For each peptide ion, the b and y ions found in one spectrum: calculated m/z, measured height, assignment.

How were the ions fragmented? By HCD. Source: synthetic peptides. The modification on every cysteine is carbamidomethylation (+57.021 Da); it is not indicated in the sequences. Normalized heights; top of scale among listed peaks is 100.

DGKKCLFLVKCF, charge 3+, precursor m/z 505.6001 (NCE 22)
mz[166.086]=57 (y1+)
mz[326.117]=26 (y2+)
mz[333.686]=21 (y5++)
mz[351.684]=36 (b6++)
mz[407.220]=11 (y6++)
mz[425.218]=87 (b7++)
mz[454.212]=33 (y3+)
mz[481.760]=89 (b8++)
mz[531.294]=15 (b9++)
mz[553.280]=99 (y4+)
mz[595.342]=26 (b10++)
mz[666.364]=100 (y5+)
mz[675.357]=29 (b11++)
mz[700.383]=10 (y11++)
mz[702.360]=11 (b6+)
mz[813.433]=23 (y6+)
mz[849.429]=10 (b7+)
mz[1061.581]=9 (b9+)

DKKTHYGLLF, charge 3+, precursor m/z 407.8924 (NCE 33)
mz[166.086]=100 (y1+)
mz[244.129]=3 (b2+)
mz[279.170]=4 (y2+)
mz[305.669]=1 (b5++)
mz[372.224]=1 (b3+)
mz[387.201]=3 (b6++)
mz[415.711]=16 (b7++)
mz[472.253]=35 (b8++)
mz[528.795]=4 (b9++)
mz[610.331]=3 (b5+)
mz[773.394]=1 (b6+)
mz[830.416]=3 (b7+)
mz[943.500]=5 (b8+)

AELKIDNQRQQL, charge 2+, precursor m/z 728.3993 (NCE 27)
mz[201.087]=30 (b2+)
mz[260.160]=3 (y2+)
mz[314.171]=15 (b3+)
mz[388.219]=4 (y3+)
mz[442.266]=15 (b4+)
mz[544.320]=11 (y4+)
mz[555.350]=30 (b5+)
mz[571.817]=50 (y9++)
mz[598.823]=13 (b10++)
mz[628.359]=96 (y10++)
mz[662.852]=36 (b11++)
mz[670.377]=22 (b6+)
mz[672.379]=17 (y5+)
mz[692.881]=4 (y11++)
mz[784.420]=4 (b7+)
mz[786.422]=41 (y6+)
mz[901.449]=87 (y7+)
mz[912.479]=4 (b8+)
mz[1014.533]=100 (y8+)
mz[1068.580]=8 (b9+)
mz[1142.628]=22 (y9+)
mz[1196.638]=4 (b10+)
mz[1255.712]=5 (y10+)